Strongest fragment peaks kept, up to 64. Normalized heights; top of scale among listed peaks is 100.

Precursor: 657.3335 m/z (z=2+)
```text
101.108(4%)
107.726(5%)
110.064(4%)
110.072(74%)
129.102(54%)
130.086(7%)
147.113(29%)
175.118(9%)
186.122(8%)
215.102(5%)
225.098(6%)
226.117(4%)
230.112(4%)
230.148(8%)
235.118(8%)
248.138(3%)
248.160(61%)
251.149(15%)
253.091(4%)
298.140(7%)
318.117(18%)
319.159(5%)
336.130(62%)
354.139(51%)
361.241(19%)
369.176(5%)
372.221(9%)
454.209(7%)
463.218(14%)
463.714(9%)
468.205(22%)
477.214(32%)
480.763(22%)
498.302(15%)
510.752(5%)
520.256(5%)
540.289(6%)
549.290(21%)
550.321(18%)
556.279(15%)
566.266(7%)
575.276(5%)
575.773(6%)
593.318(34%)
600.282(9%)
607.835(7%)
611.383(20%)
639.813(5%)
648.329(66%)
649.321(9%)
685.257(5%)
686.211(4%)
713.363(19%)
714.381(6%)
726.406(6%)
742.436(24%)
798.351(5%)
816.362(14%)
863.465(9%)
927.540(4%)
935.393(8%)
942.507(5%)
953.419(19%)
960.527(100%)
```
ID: ESHPHDIHITK
Estimated probability: 99%
Molecular formula: C57H88N18O18 | Share of listed intensity explained: 74% | Backbone bonds with an ion: 9 of 10 | Observed mass: 1312.652 Da
Fragment matches:
* 147.113 = y1
* 248.160 = y2
* 361.241 = y3
* 498.302 = y4
* 611.383 = y5
* 726.406 = y6
* 863.465 = y7
* 960.527 = y8
* 480.763 = y8^2
* 549.290 = y9^2
* 354.139 = b3
* 816.362 = b7
* 953.419 = b8
* 477.214 = b8^2
* 129.102 = y1-H2O
* 130.086 = y1-NH3
* 230.148 = y2-H2O
* 942.507 = y8-H2O
* 540.289 = y9-H2O^2
* 336.130 = b3-H2O
* 685.257 = b6-H2O
* 798.351 = b7-H2O
* 935.393 = b8-H2O
* 468.205 = b8-H2O^2
* 575.276 = b10-H2O^2
* 648.329 = prec-H2O^2
* 225.098 = int(SH)
* 235.118 = int(HP)
* 251.149 = int(IH)
* 253.091 = int(HD)
* 600.282 = int(PHDIH)
* 101.108 = Imm-K
* 110.072 = Imm-H
* 575.773 = b10-H2O^2 isotope

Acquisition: Digestion of the proteins employed trypsin.